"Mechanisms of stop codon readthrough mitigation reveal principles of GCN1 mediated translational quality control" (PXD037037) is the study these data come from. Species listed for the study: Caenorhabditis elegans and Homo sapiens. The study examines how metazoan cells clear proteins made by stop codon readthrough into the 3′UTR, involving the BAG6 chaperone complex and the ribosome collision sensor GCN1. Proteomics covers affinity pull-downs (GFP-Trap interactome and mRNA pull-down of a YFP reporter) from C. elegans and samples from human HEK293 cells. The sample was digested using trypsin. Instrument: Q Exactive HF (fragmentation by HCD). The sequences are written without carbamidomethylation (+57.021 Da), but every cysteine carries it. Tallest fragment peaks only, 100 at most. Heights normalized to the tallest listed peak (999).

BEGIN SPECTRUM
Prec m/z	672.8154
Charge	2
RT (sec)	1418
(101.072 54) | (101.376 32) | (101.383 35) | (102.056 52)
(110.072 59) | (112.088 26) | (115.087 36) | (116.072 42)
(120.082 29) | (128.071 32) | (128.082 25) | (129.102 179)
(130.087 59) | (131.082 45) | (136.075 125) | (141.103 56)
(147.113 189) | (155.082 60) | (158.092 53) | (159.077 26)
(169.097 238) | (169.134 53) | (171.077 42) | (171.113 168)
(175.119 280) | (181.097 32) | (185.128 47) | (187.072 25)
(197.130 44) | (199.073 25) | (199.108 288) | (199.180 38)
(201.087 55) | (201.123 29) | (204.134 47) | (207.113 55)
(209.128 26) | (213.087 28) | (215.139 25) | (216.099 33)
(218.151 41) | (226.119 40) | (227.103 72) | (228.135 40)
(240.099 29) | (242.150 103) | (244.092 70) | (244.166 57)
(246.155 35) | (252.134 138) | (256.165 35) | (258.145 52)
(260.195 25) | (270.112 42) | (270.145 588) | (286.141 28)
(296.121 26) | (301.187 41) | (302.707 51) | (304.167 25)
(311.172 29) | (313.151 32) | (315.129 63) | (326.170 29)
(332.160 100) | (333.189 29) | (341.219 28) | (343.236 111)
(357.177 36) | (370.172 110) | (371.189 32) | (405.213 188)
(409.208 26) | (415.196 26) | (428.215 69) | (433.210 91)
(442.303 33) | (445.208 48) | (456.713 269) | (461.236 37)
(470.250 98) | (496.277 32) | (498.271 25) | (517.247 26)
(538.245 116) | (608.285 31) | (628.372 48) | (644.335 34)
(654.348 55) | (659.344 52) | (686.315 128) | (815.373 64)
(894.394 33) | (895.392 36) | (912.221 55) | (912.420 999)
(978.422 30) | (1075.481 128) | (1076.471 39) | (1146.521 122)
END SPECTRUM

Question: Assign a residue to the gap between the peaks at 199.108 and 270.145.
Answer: Measured gap 71.037 versus residue mass 71.037: a match to alanine (A).

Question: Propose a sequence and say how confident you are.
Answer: TPAYPESEHSAR, 0.99

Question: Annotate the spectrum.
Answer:
m/z 102.056: imm E
m/z 110.072: imm H
m/z 112.088: imm R-NH3
m/z 131.082: int SA-CO
m/z 136.075: imm Y
m/z 141.103: int PA-CO
m/z 158.092: y1-NH3
m/z 159.077: int SA
m/z 169.097: int PA
m/z 171.113: a2
m/z 175.119: y1
m/z 181.097: b2-H2O
m/z 199.108: b2
m/z 227.103: int PE
m/z 242.150: a3
m/z 246.155: y2
m/z 252.134: b3-H2O
m/z 270.145: b3
m/z 332.160: int PAY
m/z 333.189: y3
m/z 405.213: a4
m/z 415.196: b4-H2O
m/z 433.210: b4
m/z 456.713: y8++
m/z 470.250: y4
m/z 538.245: y9++
m/z 815.373: y7
m/z 895.392: y8-NH3
m/z 912.420: y8
m/z 1075.481: y9
m/z 1146.521: y10